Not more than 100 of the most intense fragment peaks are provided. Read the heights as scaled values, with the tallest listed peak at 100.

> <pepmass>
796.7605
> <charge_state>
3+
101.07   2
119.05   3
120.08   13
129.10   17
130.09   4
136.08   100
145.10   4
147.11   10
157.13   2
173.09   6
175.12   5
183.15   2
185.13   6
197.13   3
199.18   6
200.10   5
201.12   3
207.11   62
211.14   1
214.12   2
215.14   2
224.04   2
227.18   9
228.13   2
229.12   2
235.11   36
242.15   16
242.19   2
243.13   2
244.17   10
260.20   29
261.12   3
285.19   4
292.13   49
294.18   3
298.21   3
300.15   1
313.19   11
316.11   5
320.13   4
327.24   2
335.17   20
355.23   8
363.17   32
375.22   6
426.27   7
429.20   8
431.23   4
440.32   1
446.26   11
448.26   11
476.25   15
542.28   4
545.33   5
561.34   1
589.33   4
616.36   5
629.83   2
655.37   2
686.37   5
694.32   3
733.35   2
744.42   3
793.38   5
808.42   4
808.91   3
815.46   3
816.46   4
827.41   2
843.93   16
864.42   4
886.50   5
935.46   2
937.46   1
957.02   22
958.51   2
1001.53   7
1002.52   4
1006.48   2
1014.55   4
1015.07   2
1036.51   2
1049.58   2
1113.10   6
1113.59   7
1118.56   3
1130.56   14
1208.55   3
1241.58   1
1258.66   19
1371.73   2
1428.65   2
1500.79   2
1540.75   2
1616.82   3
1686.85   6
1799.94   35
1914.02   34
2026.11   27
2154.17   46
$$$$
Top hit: YAGAIIIADEIKEDAAQAVADLK [confident]
PTMs: none
Formula: C106H174N26O36
Intensity explained: 80%
Protein's organism: Bacillus subtilis
Measured neutral mass: 2387.260 Da
Order not fixed by the main ion series: none
Annotation: y1 147.11, y2 260.20, y3 375.22, y4 446.26, y5 545.33, y6 616.36, y7 744.42, y8 815.46, y9 886.50, y10 1001.53, y11 1130.56, y12 1258.66, y12(2+) 629.83, y13 1371.73, y13(2+) 686.37, y14 1500.79, y15(2+) 808.42, y16 1686.85, y16(2+) 843.93, y17 1799.94, y18(2+) 957.02, y19 2026.11, y21 2154.17, y22(2+) 1113.10, b2 235.11, b3 292.13, b4 363.17, b5 476.25, b6 589.33, y1-H2O 129.10, y1-NH3 130.09, y2-H2O 242.19, a2 207.11, a4 335.17, a5 448.26, a6 561.34, AI-CO internal 157.13, AI internal 185.13, II-CO internal 199.18, AQ internal 200.10, DL-CO internal 201.12, EI-CO internal 215.14, II internal 227.18, DL internal 229.12, GAI internal 242.15, EI internal 243.13, AII internal 298.21, IAD internal 300.15, AGAI internal 313.19, ADE internal 316.11, GAII internal 355.23, IADE internal 429.20, Q immonium 101.07, Y immonium 136.08, y8 M+1 816.46

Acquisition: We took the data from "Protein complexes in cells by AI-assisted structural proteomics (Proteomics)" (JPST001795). Species of origin: Bacillus subtilis subsp. subtilis str. 168. In-cell crosslinking mass spectrometry (DSSO crosslinker) and co-fractionation mass spectrometry were combined to identify protein–protein interactions in Bacillus subtilis 168. The interactions were then modelled with AlphaFold-Multimer. A whole-cell label-free proteome of untreated cells was used to estimate protein abundance. Cells lysed with lysozyme and sonication, proteins precipitated with chloroform/methanol, reduced, alkylated with acrylamide and digested with LysC/trypsin, then cleaned on C18 StageTips; 90 min reversed-phase nanoLC on a Q Exactive HF with HCD. Proteins were subjected to digestion with trypsin.